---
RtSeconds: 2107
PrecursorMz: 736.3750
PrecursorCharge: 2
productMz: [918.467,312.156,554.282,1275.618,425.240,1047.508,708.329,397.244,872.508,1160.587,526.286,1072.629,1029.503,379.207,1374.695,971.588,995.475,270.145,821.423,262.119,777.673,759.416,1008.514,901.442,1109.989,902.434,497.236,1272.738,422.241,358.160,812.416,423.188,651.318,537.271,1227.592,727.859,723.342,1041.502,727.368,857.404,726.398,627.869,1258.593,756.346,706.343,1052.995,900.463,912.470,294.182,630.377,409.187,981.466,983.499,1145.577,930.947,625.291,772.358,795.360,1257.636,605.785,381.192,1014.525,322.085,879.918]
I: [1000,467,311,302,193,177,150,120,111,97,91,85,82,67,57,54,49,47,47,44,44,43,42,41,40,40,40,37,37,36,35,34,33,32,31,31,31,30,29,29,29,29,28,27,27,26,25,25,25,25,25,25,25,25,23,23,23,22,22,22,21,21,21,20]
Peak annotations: 294.182 y2 +FK, 422.241 y3 +Q, 537.271 y4 +D, 651.318 y5 +N, 708.329 y6 +G, 821.423 y7 +L, 918.467 y8 +P, 1047.508 y9 +E, 1160.587 y10 +L, 1275.618 y11 +D, 1374.695 y12 +V, 312.156 b3 +PVD, 425.240 b4 +L, 554.282 b5 +E, 900.463 y8-H2O, 901.442 y8-NH3, 1029.503 y9-H2O, 1257.636 y11-H2O, 1258.593 y11-NH3, 397.244 a4, 526.286 a5, 727.368 prec-H2O(2+), 727.859 prec-NH3(2+), 358.160 internal DLE, 497.236 internal PLGND, 625.291 internal PLGNDQ
Best candidate: PVDLEPLGNDQFK (near certain, 99%)
Modified residues: none; Monoisotopic mass: 1470.7355 Da; Precursor error: -0.0 ppm; Bonds covered: 11 of 12; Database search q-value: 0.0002; Protein: Biotin/lipoic acid binding domain protein (MXAN_1110, Q1DDA3); Location: 15-27; Peptide ends: one end was not made by the enzyme

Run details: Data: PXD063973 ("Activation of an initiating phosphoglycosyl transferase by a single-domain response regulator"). Taxon: Myxococcus xanthus DK 1622. Recorded for this sample: strain: DK1622 background; material: cells. Digestion was done with trypsin. The instrument in this experiment was Orbitrap Exploris 480; ions were fragmented by HCD.